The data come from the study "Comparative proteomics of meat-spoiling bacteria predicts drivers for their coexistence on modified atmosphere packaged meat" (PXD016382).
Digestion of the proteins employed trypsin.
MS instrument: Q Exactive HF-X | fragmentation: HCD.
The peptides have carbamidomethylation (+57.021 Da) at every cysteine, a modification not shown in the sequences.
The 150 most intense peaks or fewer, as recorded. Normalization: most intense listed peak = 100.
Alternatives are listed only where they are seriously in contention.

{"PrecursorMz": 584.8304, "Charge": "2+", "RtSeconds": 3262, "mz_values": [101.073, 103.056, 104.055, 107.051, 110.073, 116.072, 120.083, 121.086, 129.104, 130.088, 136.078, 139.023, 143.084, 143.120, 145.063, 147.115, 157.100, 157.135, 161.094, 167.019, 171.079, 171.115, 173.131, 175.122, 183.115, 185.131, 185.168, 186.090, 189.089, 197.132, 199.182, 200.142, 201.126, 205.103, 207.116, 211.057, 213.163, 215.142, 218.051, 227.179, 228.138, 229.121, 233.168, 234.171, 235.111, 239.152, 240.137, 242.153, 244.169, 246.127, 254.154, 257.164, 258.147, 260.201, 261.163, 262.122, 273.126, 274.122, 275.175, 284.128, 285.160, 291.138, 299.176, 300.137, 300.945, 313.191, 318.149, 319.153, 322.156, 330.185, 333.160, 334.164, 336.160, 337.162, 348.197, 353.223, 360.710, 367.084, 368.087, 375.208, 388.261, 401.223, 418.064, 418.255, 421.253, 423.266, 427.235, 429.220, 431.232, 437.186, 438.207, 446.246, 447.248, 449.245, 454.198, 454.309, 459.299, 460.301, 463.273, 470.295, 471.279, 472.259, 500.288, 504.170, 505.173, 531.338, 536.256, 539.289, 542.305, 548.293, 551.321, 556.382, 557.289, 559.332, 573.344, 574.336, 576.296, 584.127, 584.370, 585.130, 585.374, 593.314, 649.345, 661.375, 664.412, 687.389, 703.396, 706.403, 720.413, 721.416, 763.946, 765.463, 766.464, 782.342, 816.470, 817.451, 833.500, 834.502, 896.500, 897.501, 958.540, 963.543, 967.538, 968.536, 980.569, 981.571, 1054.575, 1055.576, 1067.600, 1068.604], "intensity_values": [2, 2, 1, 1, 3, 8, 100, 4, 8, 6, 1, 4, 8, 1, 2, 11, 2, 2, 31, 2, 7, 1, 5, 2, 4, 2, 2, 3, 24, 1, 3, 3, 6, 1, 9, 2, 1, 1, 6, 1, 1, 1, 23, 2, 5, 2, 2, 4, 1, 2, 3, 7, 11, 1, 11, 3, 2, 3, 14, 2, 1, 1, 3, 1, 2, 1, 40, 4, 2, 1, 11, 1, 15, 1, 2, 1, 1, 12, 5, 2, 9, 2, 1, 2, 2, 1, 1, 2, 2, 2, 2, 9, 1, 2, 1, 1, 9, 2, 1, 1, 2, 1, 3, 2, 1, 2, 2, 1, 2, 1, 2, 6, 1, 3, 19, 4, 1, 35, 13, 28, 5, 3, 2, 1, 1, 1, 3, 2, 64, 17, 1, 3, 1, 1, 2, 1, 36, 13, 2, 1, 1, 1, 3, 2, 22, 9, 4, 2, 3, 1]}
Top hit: TSFLFNALQK, very high
Theoretical neutral mass: 1167.6288 Da; Matched intensity: 68%; Bond coverage: 9 of 9; Precursor neutral mass: 1167.646 Da; Residues the ladder does not order: none
Explained peaks: Q immonium at 101.073; F immonium at 120.083; F immonium M+1 at 121.086; y1-H2O at 129.104; y1-NH3 at 130.088; y1 at 147.115; int AL-CO at 157.135; a2 at 161.094; b2-H2O at 171.079; int AL at 185.131; int NA at 186.090; b2 at 189.089; int SF-CO at 207.116; int FL-CO at 233.168; int FL-CO M+1 at 234.171; int SF at 235.111; int LQ at 242.153; y2-H2O at 257.164; y2-NH3 at 258.147; int FL at 261.163; int FN at 262.122; y2 at 275.175; int NAL at 299.176; int ALQ at 313.191; b3-H2O at 318.149; b3-H2O M+1 at 319.153; int SFL-H2O at 330.185; int FNA at 333.160; int FNA M+1 at 334.164; b3 at 336.160; b3 M+1 at 337.162; int SFL at 348.197; y6++ at 360.710; int LFN at 375.208; y3 at 388.261; a4 at 421.253; int NALQ at 427.235; b4-H2O at 431.232; int LFNA at 446.246; int LFNA M+1 at 447.248; b4 at 449.245; y4 at 459.299; y4 M+1 at 460.301; y5 at 573.344; y6 at 720.413; y6 M+1 at 721.416; y7-NH3 at 816.470; y7 at 833.500; y7 M+1 at 834.502; y8-NH3 at 963.543; y8 at 980.569; y8 M+1 at 981.571; y9 at 1067.600; y9 M+1 at 1068.604